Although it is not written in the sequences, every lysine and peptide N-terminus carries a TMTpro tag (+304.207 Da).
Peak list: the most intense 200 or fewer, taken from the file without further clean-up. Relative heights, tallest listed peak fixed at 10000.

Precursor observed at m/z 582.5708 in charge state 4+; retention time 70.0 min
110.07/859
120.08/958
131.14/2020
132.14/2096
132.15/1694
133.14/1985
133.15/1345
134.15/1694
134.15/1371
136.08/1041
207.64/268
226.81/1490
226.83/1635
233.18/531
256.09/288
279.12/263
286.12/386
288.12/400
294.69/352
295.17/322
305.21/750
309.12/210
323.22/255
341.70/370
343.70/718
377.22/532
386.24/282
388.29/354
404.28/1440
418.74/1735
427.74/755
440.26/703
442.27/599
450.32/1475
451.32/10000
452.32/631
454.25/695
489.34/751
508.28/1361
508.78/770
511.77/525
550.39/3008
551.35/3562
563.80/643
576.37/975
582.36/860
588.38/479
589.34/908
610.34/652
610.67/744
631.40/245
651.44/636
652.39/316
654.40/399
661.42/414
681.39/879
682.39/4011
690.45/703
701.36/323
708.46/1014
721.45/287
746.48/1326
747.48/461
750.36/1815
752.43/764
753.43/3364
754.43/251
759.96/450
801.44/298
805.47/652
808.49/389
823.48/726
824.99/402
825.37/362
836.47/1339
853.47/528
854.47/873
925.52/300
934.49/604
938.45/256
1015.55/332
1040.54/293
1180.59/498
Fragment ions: 110.07 = imm. H | 120.08 = imm. F | 131.14 = tag reporter | 132.14 = tag reporter | 132.15 = tag reporter | 133.14 = tag reporter | 133.15 = tag reporter | 134.15 = tag reporter | 134.15 = tag reporter | 136.08 = imm. Y | 294.69 = y2++ | 305.21 = cleaved tag | 451.32 = y1 | 452.32 = y1 isotope | 489.34 = b2 | 508.28 = y6++ | 508.78 = y6++ isotope | 563.80 = y7-NH3++ | 576.37 = b3 | 588.38 = y2 | 701.36 = y9-NH3++ | 746.48 = b5 | 747.48 = b5 isotope | 1015.55 = y6
Leading candidate: LASLGYQFQPDSQHK (probable)
Elemental formula: C93[13C]14H165N23[15N]4O30
Calculated monoisotopic mass: 2326.2567 Da
Intensity explained: 41%
Bond coverage: 6 of 14
Precursor neutral mass: 2326.254 Da

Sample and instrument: Cleavage enzyme: trypsin. The measurements were made on Orbitrap Fusion Lumos.